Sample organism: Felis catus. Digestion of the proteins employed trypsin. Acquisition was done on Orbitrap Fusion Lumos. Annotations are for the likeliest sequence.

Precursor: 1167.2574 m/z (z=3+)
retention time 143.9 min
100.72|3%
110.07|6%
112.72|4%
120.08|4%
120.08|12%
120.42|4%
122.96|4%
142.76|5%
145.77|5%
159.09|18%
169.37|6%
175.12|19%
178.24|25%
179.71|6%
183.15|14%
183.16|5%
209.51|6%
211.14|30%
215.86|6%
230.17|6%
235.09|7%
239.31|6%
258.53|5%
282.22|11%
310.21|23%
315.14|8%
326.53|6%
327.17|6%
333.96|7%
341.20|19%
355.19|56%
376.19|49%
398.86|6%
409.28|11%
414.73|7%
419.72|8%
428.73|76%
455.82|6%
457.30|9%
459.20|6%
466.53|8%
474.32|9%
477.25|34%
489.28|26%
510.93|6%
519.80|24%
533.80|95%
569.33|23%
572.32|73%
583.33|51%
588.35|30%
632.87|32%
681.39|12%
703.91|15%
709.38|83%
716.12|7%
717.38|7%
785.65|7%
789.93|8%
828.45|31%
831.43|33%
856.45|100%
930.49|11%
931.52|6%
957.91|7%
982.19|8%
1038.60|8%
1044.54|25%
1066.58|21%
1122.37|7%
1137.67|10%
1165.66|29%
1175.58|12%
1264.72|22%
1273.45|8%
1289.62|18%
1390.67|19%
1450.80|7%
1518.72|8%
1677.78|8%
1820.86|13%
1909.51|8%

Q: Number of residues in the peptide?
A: Its length is 29 residues.

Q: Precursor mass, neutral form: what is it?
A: Neutral mass: 3498.750 Da; formula: (m/z − 1.00728) × 3.

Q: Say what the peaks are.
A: 175.12 [y1] | 376.19 [y3] | 489.28 [y4] | 588.35 [y5] | 831.43 [y7] | 930.49 [y8] | 1044.54 [y9] | 1175.58 [y10] | 1289.62 [y11] | 1390.67 [y12] | 1518.72 [y13] | 1820.86 [y17] | 457.30 [b2] | 572.32 [b3] | 709.38 [b4] | 355.19 [b4++] | 856.45 [b5] | 428.73 [b5++] | 477.25 [b6++] | 1066.58 [b7] | 533.80 [b7++] | 1165.66 [b8] | 583.33 [b8++] | 1264.72 [b9] | 632.87 [b9++] | 1450.80 [b10] | 789.93 [b11++] | 419.72 [b5-H2O++] | 681.39 [a4] | 828.45 [a5] | 1038.60 [a7] | 1137.67 [a8] | 183.15 [int(PL-CO)] | 211.14 [int(PL)] | 310.21 [int(PLV)] | 315.14 [int(WQ)] | 409.28 [int(PLVV)] | 459.20 [int(NMNV)] | 110.07 [H immonium] | 120.08 [F immonium] | 159.09 [W immonium] | 230.17 [whole tag]

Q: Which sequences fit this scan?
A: {"(tmt)-LNDHFPLVVWQTGSGTQTNMNVNEVISNR": 0.99}